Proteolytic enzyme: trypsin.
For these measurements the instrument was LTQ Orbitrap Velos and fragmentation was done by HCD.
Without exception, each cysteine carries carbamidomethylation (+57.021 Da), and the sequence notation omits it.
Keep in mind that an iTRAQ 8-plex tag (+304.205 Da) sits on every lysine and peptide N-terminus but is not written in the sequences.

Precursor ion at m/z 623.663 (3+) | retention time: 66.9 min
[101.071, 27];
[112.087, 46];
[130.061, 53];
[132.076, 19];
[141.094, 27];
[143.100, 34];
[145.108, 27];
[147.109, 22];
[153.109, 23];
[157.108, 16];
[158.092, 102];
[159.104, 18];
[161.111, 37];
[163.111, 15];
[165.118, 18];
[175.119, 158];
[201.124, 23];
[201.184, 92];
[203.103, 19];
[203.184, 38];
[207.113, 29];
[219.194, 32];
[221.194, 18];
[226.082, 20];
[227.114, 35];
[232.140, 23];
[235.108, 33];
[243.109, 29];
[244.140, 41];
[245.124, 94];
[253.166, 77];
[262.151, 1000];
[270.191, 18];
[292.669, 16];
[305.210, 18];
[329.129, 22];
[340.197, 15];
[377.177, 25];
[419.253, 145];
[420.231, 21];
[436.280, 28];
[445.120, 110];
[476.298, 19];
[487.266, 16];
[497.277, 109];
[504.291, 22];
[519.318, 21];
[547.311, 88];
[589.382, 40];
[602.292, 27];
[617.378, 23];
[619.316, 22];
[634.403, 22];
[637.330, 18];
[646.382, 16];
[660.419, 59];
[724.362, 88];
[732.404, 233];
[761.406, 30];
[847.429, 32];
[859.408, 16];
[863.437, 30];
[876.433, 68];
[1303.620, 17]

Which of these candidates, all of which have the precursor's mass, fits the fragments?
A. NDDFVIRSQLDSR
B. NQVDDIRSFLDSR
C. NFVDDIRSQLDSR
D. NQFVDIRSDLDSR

NQVDDIRSFLDSR, listed as B. Matched b and y ions: 4 for A, 11 for B, 5 for C and 5 for D.

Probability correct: 99%
Fragment assignments: y2 at 262.151, y1 at 175.119, b1 at 419.253, y8^2 at 497.277, y1-17 at 158.092, y2-17 at 245.124, b2 at 547.311, y6 at 724.362, b5 at 876.433, imm. R-17 at 112.087, y2-18 at 244.140, int SF at 235.108, y7-17 at 863.437, b4 at 761.406, int SF-28 at 207.113, imm. Q at 101.071, y3 at 377.177, int IRSF at 504.291, y5-18 at 619.316, a2 at 519.318, int IR at 270.191, y5 at 637.330, cleaved tag at 305.210, y1-18 at 157.108, b5-17 at 859.408, b3 at 646.382